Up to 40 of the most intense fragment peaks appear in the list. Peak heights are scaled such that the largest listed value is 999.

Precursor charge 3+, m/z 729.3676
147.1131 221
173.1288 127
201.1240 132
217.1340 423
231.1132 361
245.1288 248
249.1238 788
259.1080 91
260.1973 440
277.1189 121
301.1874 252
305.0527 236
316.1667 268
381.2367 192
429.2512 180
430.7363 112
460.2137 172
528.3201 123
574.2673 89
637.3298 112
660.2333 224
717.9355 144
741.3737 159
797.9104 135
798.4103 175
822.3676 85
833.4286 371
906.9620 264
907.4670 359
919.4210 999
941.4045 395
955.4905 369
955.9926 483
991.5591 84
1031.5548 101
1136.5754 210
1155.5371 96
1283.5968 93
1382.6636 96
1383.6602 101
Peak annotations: no assignments
Proposed sequence: not identified
Precursor neutral mass: 2185.081 Da

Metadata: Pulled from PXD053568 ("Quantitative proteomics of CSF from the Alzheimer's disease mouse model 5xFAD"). Origin (species): Mus musculus. Sample details: material: cerebrospinal fluid. The protease used was trypsin. Instrument = Q Exactive HF; fragmentation = HCD.